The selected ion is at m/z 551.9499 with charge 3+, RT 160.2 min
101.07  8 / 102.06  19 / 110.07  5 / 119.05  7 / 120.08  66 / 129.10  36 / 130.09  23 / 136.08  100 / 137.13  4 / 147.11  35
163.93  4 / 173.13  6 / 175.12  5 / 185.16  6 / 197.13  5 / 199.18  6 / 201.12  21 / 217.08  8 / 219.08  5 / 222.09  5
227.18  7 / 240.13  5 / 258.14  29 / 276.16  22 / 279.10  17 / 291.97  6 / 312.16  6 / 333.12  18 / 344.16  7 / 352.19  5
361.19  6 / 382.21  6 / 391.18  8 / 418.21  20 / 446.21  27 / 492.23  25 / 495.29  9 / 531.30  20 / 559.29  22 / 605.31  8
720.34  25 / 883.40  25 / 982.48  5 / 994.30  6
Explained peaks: 147.11 y(1) | 276.16 y(2) | 391.18 y(3) | 492.23 y(4) | 605.31 y(5) | 720.34 y(6) | 883.40 y(7) | 982.48 y(8) | 333.12 b(4) | 446.21 b(5) | 559.29 b(6) | 129.10 y(1)-H2O | 130.09 y(1)-NH3 | 258.14 y(2)-H2O | 382.21 b(5)-CH4SO | 495.29 b(6)-CH4SO | 101.07 a(2) | 418.21 a(5) | 531.30 a(6) | 199.18 II-CO internal | 217.08 TD internal | 219.08 AM[Oxidation] internal | 227.18 II internal | 279.10 YD internal | 102.06 Imm-E | 136.08 Imm-Y
Peptide call: GAM[Oxidation]GIILVYDITDEK
ID confidence: almost certain, 99%
Mods: oxidation on M3
Formula: C73H120N16O25S
Calculated mass: 1652.8331 Da
Share of listed intensity explained: 75%
Protein's organism: Homo sapiens
Precursor neutral mass: 1652.828 Da
Order not fixed by the main ion series: G1-G4

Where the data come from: Sample: Homo sapiens. Conditions of this sample: strain: HUVEC (primary human umbilical vein endothelial cells); material: endothelial cells; extract: cytoplasmic protein fraction; treatment: untreated control; method: Q Exactive, data-dependent acquisition, label-free. Cleavage enzyme: trypsin. Dissociation method: HCD.